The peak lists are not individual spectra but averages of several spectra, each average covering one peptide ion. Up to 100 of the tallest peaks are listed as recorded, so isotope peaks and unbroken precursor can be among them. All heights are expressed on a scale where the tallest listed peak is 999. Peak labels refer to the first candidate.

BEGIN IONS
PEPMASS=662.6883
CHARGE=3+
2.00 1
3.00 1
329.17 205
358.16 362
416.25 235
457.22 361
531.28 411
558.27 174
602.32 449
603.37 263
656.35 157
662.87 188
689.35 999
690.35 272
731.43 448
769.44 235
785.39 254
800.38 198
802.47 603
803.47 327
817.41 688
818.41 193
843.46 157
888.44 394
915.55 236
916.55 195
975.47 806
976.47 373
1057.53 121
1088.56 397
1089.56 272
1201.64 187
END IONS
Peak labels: 416.25 y4; 531.28 y5; 602.32 y6; 689.35 y7; 817.41 y8; 888.44 y9; 975.47 y10; 1088.56 y11; 1201.64 y12; 358.16 b3; 457.22 b4; 558.27 b5; 785.39 b7; 800.38 y8-NH3; 329.17 int. VTQ; 690.35 y7 M+1; 818.41 y8 M+1; 976.47 y10 M+1; 1089.56 y11 M+1
ID: [Acetyl]-SLDVTQVLLSAQSADGAIR (99%)
PTMs: acetylation on the N-terminus
Molecular formula: C84H144N24O31
Calculated monoisotopic mass: 1985.0429 Da
Share of listed intensity explained: 71%
Bonds covered: 12 of 18
Stretches of unproven order: S1-D3, Q6-V7, G16-R19

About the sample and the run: Origin (species): Zea mays. Fragmented using CID.